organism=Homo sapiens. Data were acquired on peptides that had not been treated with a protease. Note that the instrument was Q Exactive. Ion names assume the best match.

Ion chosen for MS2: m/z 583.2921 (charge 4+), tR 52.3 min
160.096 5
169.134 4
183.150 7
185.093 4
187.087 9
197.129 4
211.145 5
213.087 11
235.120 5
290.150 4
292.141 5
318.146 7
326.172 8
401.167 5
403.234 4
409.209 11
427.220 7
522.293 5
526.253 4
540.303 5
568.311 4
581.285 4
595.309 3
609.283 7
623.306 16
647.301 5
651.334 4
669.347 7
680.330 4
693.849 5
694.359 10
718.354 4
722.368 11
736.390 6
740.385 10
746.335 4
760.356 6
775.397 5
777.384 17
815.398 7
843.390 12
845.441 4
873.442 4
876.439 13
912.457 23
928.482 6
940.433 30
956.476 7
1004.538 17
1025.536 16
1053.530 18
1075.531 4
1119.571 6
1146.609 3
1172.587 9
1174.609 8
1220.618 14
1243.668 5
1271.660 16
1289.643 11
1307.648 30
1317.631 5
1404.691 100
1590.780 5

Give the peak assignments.
y5 647.301, y6 775.397, y7 876.439, y8 1004.538, y9 1119.571, y10 1220.618, y11 1307.648, y12 1404.691, y13 1590.780, b2 213.087, b3 326.172, b4 427.220, b5 540.303, b6 669.347, b7 740.385, y11-H2O 1289.643, y12-H2O++ 693.849, b4-H2O 409.209, b5-H2O 522.293, b6-H2O 651.334, b7-H2O 722.368, a2 185.093, int(PSTD) 401.167

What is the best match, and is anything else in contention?
#1 PDLTLEAWPSTDKTKREEVD [99%]

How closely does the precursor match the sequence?
Calc. m/z 583.2932, error -1.9 ppm.

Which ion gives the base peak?
The peak at m/z 1404.691 is assigned to y12, which represents the last 12 residues (PSTDKTKREEVD), charge 1+.